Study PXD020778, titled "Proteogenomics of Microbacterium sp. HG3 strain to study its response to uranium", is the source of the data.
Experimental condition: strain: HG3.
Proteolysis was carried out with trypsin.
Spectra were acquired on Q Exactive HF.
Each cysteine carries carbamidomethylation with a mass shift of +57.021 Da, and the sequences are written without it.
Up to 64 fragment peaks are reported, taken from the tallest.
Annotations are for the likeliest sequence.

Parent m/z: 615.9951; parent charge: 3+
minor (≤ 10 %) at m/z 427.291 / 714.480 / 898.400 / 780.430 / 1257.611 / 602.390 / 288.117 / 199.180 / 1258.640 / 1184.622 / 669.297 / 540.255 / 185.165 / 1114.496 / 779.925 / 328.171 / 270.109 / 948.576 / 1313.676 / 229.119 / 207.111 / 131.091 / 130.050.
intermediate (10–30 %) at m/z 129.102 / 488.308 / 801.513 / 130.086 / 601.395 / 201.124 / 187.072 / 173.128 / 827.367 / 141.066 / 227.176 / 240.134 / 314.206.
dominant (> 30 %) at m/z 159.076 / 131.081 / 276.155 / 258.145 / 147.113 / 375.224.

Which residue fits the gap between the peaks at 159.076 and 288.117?
Gap 129.041: glutamate (E), residue mass 129.043.

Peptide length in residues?
Number of residues: 17.

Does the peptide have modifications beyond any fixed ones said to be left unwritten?
None to report.

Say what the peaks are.
b2: 159.08
a2: 131.08
y2: 276.16
y2-H2O: 258.15
y1: 147.11
y3: 375.22
y1-H2O: 129.10
y4: 488.31
y7: 801.51
y1-NH3: 130.09
y5: 601.40
internal SL: 201.12
internal GE: 187.07
internal SL-CO: 173.13
b8: 827.37
b2-H2O: 141.07
internal LL: 227.18
internal SLL: 314.21
internal SLLL: 427.29
y6: 714.48
b9: 898.40
y14²⁺ 13C: 780.43
b3: 288.12
internal LL-CO: 199.18
b11-H2O: 1114.50
y14²⁺: 779.93
internal GNR: 328.17
b3-H2O: 270.11
y8: 948.58
internal VE: 229.12
y1-NH3 13C: 131.09

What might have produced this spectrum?
TGEGNRPDAFSLLLVEK
Probability: 0.99

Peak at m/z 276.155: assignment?
The ion y2 gives the peak at m/z 276.155; it corresponds to the last 2 residues (EK), charge 1+.

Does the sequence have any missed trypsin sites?
Zero missed sites.

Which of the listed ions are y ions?
y1, y2, y3, y4, y5, y6, y7, y8 and y14.